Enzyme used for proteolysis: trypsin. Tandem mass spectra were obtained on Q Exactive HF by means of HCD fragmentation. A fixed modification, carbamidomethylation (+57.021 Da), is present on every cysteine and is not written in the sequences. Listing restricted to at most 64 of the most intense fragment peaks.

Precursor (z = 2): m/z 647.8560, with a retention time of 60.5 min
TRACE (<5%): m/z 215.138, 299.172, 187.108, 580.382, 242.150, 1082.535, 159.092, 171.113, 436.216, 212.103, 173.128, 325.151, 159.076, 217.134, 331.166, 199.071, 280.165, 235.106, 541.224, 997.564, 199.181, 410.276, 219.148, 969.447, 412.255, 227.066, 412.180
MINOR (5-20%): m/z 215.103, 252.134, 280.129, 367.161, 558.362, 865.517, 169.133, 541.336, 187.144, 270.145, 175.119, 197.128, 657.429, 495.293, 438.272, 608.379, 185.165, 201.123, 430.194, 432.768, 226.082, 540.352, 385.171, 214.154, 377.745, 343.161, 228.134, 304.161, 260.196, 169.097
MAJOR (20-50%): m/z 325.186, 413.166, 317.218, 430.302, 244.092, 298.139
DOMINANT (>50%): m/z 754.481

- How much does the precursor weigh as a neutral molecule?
  1293.697 Da, from (m/z − 1.00728) × 2.

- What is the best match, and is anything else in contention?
  1) (pyro)-QSVDQPVQIGLK: confident

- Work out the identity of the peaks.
  169.097 (internal-SV-H2O) | 169.133 (internal-PV-CO) | 171.113 (internal-IG) | 187.108 (internal-SV) | 197.128 (internal-PV) | 199.071 (b(2)) | 214.154 (internal-QI-CO) | 215.103 (internal-VD) | 228.134 (internal-VQ) | 242.150 (internal-QI) | 244.092 (internal-DQ) | 260.196 (y(2)) | 270.145 (a(3)) | 280.129 (b(3)-H2O) | 298.139 (b(3)) | 299.172 (internal-QIG) | 317.218 (y(3)) | 325.186 (internal-QPV) | 343.161 (internal-VDQ) | 377.745 (y(7)++) | 385.171 (a(4)) | 412.255 (internal-QIGL) | 413.166 (b(4)) | 430.194 (internal-SVDQ) | 430.302 (y(4)) | 438.272 (internal-PVQI) | 495.293 (internal-PVQIG) | 541.224 (b(5)) | 541.336 (y(5)-NH3) | 558.362 (y(5)) | 608.379 (internal-PVQIGL) | 657.429 (y(6)) | 754.481 (y(7)) | 865.517 (y(8)-NH3) | 997.564 (y(9))

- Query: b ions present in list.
  b2, b3, b4 and b5.

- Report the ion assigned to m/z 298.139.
  At m/z 298.139 the ion is b(3), which denotes the first 3 residues (QSV), charge 1+.